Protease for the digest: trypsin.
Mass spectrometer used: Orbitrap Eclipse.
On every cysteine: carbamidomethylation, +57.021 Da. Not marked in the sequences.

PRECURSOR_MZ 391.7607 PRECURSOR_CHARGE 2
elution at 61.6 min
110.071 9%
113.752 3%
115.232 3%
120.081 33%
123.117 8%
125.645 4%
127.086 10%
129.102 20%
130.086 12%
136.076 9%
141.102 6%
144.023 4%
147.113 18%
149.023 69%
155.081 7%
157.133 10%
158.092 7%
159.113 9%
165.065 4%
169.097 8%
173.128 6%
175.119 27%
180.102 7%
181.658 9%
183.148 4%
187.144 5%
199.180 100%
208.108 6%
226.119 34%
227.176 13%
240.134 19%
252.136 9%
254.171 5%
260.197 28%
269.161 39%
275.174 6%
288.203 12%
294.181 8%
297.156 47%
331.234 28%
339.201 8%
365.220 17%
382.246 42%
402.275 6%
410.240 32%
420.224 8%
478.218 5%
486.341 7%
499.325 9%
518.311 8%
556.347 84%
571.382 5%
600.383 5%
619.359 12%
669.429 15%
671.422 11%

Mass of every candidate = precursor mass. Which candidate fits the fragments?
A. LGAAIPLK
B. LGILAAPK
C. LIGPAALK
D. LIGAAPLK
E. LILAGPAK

Option C. The counts of b and y ions that match are 3 for A, 3 for B, 8 for C, 6 for D and 4 for E.

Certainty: 0.99
Fragment ions:
y1	147.113
y2	260.197
y3	331.234
y4	402.275
y5	499.325
y6	556.347
y7	669.429
b2	227.176
y1-H2O	129.102
y1-NH3	130.086
a2	199.180
int GPA	226.119
int PAA	240.134
int GPAA	297.156
int IGPA	339.201